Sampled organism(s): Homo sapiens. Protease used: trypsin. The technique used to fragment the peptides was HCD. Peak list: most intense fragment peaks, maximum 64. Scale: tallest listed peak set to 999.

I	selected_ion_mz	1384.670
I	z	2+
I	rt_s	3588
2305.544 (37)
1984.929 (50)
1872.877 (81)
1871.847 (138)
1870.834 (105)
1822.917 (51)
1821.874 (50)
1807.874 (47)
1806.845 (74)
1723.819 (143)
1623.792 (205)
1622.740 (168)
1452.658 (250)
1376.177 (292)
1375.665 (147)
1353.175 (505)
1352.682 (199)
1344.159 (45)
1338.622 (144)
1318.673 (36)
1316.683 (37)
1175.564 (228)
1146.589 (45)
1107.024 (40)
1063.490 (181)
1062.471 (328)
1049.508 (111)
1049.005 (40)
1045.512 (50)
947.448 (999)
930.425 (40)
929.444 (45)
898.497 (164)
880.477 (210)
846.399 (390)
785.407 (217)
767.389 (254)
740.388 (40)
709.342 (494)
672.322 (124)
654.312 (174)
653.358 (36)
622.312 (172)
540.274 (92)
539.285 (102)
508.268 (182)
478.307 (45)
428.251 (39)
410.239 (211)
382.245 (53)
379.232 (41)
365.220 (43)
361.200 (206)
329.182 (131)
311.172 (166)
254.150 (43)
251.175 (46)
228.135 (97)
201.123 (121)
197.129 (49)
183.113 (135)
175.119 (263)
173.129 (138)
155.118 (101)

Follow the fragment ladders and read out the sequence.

Precursor: m/z 1384.670; charge: 2+; neutral mass: 2767.325 Da.

y series, C-terminal end first, starting from the mass of water plus a proton (19.018):
y1 175.119: +156.101 = R
y2 361.200: +186.081 = W
y3 508.268: +147.068 = F
y4 622.312: +114.044 = N
y5 709.342: +87.030 = S
y6 846.399: +137.057 = H
y7 947.448: +101.049 = T
y8 1062.471: +115.023 = D
y9 1175.564: +113.093 = L/I
y10 1338.622: +163.058 = Y
y11 1452.658: +114.036 = N
y? 1723.819: +271.161 = a gap (residues unknown)
Going from the last y ion to the whole peptide (MH+): 1044.51 = a gap (residues unknown)

b ladder (N-terminus first), start = proton (1.007):
b? 228.135: +227.128 = a gap, perhaps A + R, or L/I + N, or Q + V
b? 329.182: +101.047 = T
b? 428.251: +99.069 = V
b? 672.322: +244.071 = a gap, perhaps D + E, or M(+15.99) + P
b? 785.407: +113.085 = L/I
b? 898.497: +113.090 = L/I
b? 1146.589: +248.092 = a gap, perhaps M(+15.99) + T
b? 1316.683: +170.094 = a gap, perhaps A + V, or G + L/I

Between the cleavages of b 898.497 and y 1723.819, by the precursor mass: 147.02 = M(+15.99)
Between the cleavages of b 1146.589 and y 1723.819, by the precursor mass: 101.07 = T

The steps fix [gap 227.128]TV[gap 244.071]LLM[+15.9949]T[gap 170.094]NYLDTHSNFWR, where a mass stands for residues that they leave open. Mass does not tell L from I, so L stands for either.

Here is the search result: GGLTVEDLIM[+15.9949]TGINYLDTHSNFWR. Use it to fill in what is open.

227.128: GGL, 227.127 by calculation
244.071: ED, 244.070 by calculation
170.094: GI, 170.106 by calculation
Peptide mass: 2767.328 Da (calculated).

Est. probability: 99%
Assigned peaks: y1 +R (175.119) | y2 +W (361.200) | y3 +F (508.268) | y4 +N (622.312) | y5 +S (709.342) | y6 +H (846.399) | y7 +T (947.448) | y8 +D (1062.471) | y9 +L (1175.564) | y10 +Y (1338.622) | y11 +N (1452.658) | y13 +GI (1622.740) | y14 +T (1723.819) | y15 +M[+15.9949] (1870.834) | y17++ +LI (1049.005) | b3 +GGL (228.135) | b4 +T (329.182) | b5 +V (428.251) | b7 +ED (672.322) | b8 +L (785.407) | b9 +I (898.497) | b10 +M[+15.9949] (1045.512) | b11 +T (1146.589) | b13 +GI (1316.683) | b17 (1821.874) | y7-H2O (929.444) | y7-NH3 (930.425) | y15-CH4SO (1806.845) | b4-H2O (311.172) | b5-H2O (410.239) | b6-H2O (539.285) | b7-H2O (654.312) | b8-H2O (767.389) | b9-H2O (880.477) | prec-H2O++ (1375.665) | prec-NH3++ (1376.177) | internal-TV-CO (173.129) | internal-TV-H2O (183.113) | internal-TV (201.123) | y15 isotope (1871.847)